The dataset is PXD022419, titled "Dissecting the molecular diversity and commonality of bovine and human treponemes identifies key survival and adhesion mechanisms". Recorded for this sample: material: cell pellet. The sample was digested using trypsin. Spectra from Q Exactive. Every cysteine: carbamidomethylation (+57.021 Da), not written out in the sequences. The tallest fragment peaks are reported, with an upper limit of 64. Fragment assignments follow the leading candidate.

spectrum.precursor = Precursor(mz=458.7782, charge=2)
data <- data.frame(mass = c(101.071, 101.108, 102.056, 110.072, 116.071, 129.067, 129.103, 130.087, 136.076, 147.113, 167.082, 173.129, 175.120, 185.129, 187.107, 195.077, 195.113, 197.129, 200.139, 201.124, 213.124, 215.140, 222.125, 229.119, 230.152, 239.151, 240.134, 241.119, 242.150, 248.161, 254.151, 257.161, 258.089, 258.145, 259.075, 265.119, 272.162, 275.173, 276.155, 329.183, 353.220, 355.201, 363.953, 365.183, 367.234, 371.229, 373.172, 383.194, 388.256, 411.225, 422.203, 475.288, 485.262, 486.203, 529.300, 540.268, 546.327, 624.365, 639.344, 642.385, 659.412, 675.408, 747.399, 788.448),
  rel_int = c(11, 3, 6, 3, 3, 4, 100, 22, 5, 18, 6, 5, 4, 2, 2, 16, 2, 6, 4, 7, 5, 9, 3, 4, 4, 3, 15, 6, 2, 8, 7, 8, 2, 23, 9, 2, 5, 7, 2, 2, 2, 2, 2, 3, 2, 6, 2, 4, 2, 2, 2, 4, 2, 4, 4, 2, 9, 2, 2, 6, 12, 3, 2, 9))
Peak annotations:
- Imm-Q, 101.07
- a1+, 101.11
- Imm-E, 102.06
- y1-H2O+, 129.10
- y1-NH3+, 130.09
- y1+, 147.11
- b4-NH3++, 213.12
- a2+, 230.15
- b2-H2O+, 240.13
- b2-NH3+, 241.12
- int IAS-H2O, 254.15
- y2-H2O+, 257.16
- b2+, 258.15
- int IAS, 272.16
- y2+, 275.17
- int SLQ, 329.18
- b3-H2O+, 353.22
- b3+, 371.23
- y3+, 388.26
- y4+, 475.29
- b5+, 529.30
- y5+, 546.33
- b6-H2O+, 624.37
- b6+, 642.39
- y6+, 659.41
- y7+, 788.45
Candidate sequences:
1) KEIASLQK	0.99
Modified residues: none | Theoretical neutral mass: 915.5389 Da | Precursor error: +3.2 ppm | Matched intensity: 67% | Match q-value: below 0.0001 | Neutral mass: 915.542 Da | Stretches of unproven order: none